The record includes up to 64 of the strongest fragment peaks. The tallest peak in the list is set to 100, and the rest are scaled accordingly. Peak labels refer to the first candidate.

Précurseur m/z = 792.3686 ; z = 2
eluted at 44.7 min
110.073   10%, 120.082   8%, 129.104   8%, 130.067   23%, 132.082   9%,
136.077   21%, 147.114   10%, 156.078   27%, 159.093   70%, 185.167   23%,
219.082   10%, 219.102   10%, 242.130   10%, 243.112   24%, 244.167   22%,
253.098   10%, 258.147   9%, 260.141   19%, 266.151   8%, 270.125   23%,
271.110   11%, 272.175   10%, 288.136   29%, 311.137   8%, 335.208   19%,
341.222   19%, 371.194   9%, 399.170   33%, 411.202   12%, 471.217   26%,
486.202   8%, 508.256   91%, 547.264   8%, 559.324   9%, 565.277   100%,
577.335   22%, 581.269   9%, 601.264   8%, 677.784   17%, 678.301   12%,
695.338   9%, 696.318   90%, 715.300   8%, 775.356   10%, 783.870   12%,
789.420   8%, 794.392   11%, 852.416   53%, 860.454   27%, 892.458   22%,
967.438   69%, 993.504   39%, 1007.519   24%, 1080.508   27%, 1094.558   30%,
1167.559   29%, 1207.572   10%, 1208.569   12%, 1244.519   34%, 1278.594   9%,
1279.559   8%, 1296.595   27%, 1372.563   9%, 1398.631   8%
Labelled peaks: 156.078 y1 | 243.112 y2 | 411.202 y4 | 508.256 y5 | 565.277 y6 | 696.318 y7 | 852.416 y9 | 967.438 y10 | 1080.508 y11 | 1167.559 y12 | 1296.595 y13 | 288.136 b2 | 547.264 y6-H2O | 678.301 y7-H2O | 1278.594 y13-H2O | 270.125 b2-H2O | 399.170 b3-H2O | 486.202 b4-H2O | 260.141 a2 | 266.151 int(PPA) | 110.073 immonium H | 159.093 immonium W
Rank 1: WTESLDGVMGPPASH (confidence 0.99)
PTMs: none; Cleavages seen: 11 of 14; From protein: Protein DBF4 homolog B (DBF4B, Q8NFT6); Protein positions: 408-422; Measured neutral mass: 1582.723 Da; Stretches of unproven order: W1-T2, G7-V8, P12-A13

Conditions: The specimen is from Homo sapiens. Which fragmentation method? HCD.